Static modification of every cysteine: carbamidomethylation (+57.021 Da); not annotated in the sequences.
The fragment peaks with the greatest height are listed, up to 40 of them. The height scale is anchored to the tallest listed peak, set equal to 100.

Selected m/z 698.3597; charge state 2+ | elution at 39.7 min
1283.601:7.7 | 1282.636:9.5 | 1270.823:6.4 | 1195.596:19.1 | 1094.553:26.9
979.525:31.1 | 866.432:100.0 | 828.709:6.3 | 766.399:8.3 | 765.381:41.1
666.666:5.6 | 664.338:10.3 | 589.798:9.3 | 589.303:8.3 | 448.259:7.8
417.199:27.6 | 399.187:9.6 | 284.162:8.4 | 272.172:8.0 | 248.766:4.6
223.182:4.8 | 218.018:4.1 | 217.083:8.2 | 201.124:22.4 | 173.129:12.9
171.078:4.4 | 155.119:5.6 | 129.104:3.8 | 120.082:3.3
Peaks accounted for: 448.259 y4; 664.338 y6; 765.381 y7; 866.432 y8; 979.525 y9; 1094.553 y10; 1195.596 y11; 1282.636 y12; 201.124 b2; 417.199 b4; 129.104 y1-18; 589.303 y11-18^2+; 589.798 y11-17^2+; 284.162 b3-18; 399.187 b4-18; 173.129 a2; 217.083 int(TD)
Plausible peptides:
1. LSTDITTSEMGLK: 0.99
Modifications: none
Formula: C58H102N14O23S
Theoretical neutral mass: 1394.6963 Da
Precursor error: +6.1 ppm
Matched intensity: 84%
Taxon: Homo sapiens

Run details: The sample was obtained from Homo sapiens. MS2 fragmentation method: HCD.